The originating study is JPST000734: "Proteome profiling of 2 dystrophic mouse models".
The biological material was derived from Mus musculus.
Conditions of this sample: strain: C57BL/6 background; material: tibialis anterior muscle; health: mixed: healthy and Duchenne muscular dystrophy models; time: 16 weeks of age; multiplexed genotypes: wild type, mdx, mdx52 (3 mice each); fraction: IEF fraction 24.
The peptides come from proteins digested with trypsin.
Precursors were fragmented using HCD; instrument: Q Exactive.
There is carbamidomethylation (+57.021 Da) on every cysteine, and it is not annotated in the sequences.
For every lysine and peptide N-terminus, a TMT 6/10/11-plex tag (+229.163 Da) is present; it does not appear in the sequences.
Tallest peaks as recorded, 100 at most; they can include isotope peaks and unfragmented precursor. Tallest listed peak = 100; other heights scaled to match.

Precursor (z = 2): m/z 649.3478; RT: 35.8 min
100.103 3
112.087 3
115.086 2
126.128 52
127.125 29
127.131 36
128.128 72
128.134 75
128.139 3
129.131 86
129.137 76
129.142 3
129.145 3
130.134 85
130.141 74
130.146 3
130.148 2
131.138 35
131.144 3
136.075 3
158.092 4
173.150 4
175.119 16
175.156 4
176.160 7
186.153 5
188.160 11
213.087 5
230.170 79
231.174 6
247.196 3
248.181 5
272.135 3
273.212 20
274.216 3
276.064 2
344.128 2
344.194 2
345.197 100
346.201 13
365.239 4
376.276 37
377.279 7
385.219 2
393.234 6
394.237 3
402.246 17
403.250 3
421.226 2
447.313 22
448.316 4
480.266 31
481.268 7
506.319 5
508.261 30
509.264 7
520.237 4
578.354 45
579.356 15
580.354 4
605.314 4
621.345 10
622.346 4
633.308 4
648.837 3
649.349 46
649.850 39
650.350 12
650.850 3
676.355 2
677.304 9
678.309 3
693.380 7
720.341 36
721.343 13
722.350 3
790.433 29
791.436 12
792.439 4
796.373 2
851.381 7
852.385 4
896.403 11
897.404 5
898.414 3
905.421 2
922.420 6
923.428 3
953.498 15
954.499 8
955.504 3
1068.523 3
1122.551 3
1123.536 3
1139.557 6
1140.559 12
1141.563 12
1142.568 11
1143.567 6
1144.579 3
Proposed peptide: DYPDMAK - 0.99
PTMs: only the fixed ones | Calculated monoisotopic mass: 1296.6790 Da | Error: +1.6 ppm | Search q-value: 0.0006 | Organism: Mus musculus | Observed mass: 1296.681 Da
Peak annotations:
tag reporter 126.128
tag reporter 127.125
tag reporter 127.131
tag reporter 128.128
tag reporter 128.134
tag reporter 128.139
tag reporter 129.131
tag reporter 129.137
tag reporter 129.142
tag reporter 129.145
tag reporter 130.134
tag reporter 130.141
tag reporter 130.146
tag reporter 130.148
tag reporter 131.138
tag reporter 131.144
immonium Y 136.075
internal PD 213.087
intact tag 230.170
intact tag 13C 231.174
internal PDM 344.128
b_1 345.197
b_1 13C 346.201
y_1 376.276
y_1 13C 377.279
y_2 447.313
y_2 13C 448.316
a_2 480.266
a_2 13C 481.268
b_2 508.261
b_2 13C 509.264
y_3 578.354
y_3 13C 579.356
b_3 605.314
parent^2+ 649.349
parent^2+ 13C 649.850
parent^2+ 13C2 650.350
parent^2+ 13C3 650.850
y_4-17 676.355
y_4 693.380
b_4 720.341
b_4 13C 721.343
b_4 13C2 722.350
y_5 790.433
y_5 13C 791.436
y_5 13C2 792.439
b_5 851.381
b_5 13C 852.385
b_6 922.420
b_6 13C 923.428
y_6 953.498
y_6 13C 954.499
y_6 13C2 955.504